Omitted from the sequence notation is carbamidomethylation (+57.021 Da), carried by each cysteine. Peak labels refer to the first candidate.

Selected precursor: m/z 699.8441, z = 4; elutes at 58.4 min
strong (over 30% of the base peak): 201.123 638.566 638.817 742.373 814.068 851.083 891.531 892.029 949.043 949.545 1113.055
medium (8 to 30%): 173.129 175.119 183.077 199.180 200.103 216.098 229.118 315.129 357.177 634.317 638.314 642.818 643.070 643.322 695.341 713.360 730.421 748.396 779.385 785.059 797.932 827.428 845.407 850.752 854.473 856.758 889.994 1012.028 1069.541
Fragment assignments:
175.119  y1
201.123  a2
216.098  internal QS
229.118  b2
357.177  b3
642.818  y22^4+
643.070  y22^4+ 13C
643.322  y22^4+ 13C2
695.341  prec-18^4+
713.360  y18^3+
742.373  y19^3+
748.396  y12^2+
785.059  y20^3+
797.932  y13^2+
814.068  y21^3+
854.473  y14^2+
856.758  y22^3+
889.994  y15^2+
1012.028  y17^2+
1069.541  y18^2+
1113.055  y19^2+
Plausible peptides:
#1 DIQSQSDDEALVTKYRNDLESLTR, probability 90%
Mods: none
Calculated monoisotopic mass: 2795.3573 Da
Error: -3.6 ppm
Protein: Mitotic chromosome and X-chromosome-associated protein mix-1 (mix-1, Q09591)
Taxon: Caenorhabditis elegans

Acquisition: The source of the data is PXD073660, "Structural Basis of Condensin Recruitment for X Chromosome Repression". The sample was sourced from Caenorhabditis elegans. Recombinant proteins cross-linked with 0.5 mM BS3, cross-linked bands excised from SDS-PAGE, in-gel trypsin digest; Vanquish Neo with 50 cm µPAC Neo column, 60 min gradient; Orbitrap Ascend DDA, stepped HCD. Sample details: treatment: BS3 cross-linking; dose: 0.5 mM BS3; extract: in-gel trypsin digest of cross-linked bands. The proteins were cleaved with trypsin. Recorded on Orbitrap Ascend.